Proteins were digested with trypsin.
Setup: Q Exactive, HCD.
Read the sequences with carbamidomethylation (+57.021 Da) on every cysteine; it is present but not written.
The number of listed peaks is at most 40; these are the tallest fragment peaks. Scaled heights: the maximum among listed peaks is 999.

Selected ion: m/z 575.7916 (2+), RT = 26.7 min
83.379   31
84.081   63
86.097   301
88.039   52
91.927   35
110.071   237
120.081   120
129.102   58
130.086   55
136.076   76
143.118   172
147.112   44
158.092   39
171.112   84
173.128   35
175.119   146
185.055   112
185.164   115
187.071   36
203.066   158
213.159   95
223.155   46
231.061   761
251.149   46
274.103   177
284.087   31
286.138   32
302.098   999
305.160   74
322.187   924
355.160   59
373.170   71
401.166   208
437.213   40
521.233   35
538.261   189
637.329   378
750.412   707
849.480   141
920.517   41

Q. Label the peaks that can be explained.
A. y1 +R 175.119 | y2 +F 322.187 | y3 +D 437.213 | y4 +T 538.261 | y5 +V 637.329 | y6 +L 750.412 | y7 +V 849.480 | y8 +A 920.517 | b2 +DD 231.061 | b3 +A 302.098 | b4 +V 401.166 | y1-NH3 158.092 | y2-NH3 305.160 | y4-NH3 521.233 | b3-H2O 284.087 | a1 88.039 | a2 203.066 | a3 274.103 | a4 373.170 | int. AV-CO 143.118 | int. AV 171.112 | int. VL-CO 185.164 | int. DA 187.071 | int. VL 213.159 | int. DAV 286.138 | L/I immonium 86.097 | F immonium 120.081

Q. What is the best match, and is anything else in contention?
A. DDAVLVTDFR
Confidence in the match: 0.99

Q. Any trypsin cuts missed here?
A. No site was missed.